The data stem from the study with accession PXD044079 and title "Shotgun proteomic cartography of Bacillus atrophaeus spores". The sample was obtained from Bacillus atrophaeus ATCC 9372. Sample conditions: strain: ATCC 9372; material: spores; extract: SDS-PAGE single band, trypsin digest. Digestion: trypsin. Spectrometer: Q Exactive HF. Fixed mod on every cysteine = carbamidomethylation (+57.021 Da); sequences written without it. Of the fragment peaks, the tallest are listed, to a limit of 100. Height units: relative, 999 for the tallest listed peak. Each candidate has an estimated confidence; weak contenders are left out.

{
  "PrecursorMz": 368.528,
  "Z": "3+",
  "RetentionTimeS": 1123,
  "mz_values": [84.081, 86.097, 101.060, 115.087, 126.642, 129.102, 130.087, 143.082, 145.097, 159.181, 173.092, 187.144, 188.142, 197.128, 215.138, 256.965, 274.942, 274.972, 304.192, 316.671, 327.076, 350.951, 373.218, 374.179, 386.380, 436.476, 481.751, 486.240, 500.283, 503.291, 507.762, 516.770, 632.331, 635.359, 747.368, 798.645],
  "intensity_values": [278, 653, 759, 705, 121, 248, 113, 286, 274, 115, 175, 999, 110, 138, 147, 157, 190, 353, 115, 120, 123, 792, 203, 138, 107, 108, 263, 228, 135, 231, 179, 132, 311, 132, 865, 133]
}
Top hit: AATLDEAREK, 0.99
PTMs: none
Elemental formula: C45H78N14O18
Cleavages seen: 5 of 9
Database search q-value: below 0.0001
Observed mass: 1102.562 Da
Matched peaks: K-NH3 immonium = 84.081, L/I immonium = 86.097, a2 = 115.087, y1-H2O = 129.102, y1-NH3 = 130.087, b2 = 143.082, y5++ = 316.671, y6++ = 374.179, y4 = 503.291, y9-H2O++ = 507.762, y9++ = 516.770, y5 = 632.331, y6 = 747.368